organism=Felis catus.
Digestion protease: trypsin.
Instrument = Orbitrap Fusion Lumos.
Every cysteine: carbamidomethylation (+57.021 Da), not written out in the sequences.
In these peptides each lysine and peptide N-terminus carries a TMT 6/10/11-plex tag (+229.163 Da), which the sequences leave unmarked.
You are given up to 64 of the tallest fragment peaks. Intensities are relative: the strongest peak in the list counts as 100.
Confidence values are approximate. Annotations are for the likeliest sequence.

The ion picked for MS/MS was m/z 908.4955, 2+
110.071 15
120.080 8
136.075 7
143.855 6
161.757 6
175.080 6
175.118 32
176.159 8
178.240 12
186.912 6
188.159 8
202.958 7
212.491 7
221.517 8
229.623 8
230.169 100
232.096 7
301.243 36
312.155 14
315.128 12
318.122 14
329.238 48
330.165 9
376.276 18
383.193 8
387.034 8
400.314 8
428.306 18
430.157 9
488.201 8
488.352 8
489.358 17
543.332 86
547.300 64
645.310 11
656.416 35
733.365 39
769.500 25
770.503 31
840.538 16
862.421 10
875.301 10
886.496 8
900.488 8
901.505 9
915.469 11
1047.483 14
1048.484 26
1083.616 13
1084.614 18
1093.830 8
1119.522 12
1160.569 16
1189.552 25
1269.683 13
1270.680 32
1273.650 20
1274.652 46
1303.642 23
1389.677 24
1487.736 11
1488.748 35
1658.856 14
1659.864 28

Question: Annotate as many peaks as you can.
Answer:
y1 +R	175.118
y4 +IVC	547.300
y6 +AD	733.365
y9 +AQD	1047.483
y10 +L	1160.569
y11 +L	1273.650
y13 +VD	1487.736
b1 +V	329.238
b2 +V	428.306
b3 +D	543.332
b4 +L	656.416
b5 +L	769.500
b6 +A	840.538
b8 +QD	1083.616
b10 +AD	1269.683
y2-NH3	318.122
a1	301.243
a2	400.314
AQD internal	315.128
QDAD internal	430.157
tag ion	230.169

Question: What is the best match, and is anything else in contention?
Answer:
  VVDLLAQDADIVCR (prob. 99%)